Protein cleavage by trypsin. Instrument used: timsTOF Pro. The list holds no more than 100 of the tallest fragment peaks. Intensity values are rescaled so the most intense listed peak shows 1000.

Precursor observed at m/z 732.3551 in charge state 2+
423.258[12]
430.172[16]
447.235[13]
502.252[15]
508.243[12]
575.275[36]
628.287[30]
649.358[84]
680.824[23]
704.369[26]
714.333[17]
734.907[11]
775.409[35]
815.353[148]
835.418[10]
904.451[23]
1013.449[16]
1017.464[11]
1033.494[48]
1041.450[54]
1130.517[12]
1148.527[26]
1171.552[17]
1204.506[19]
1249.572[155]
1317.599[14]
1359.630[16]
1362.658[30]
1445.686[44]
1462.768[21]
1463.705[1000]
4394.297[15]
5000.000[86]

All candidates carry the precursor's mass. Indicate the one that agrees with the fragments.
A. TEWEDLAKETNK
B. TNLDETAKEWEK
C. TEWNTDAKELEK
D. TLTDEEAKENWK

D, TLTDEEAKENWK.

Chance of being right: 0.99
Explained peaks:
447.235,y3
704.369,y5
775.409,y6
904.451,y7
1033.494,y8
1148.527,y9
1249.572,y10
1362.658,y11
1017.464,b9
1317.599,b11
508.243,y8-H2O(2+)
1130.517,y9-H2O
1463.705,prec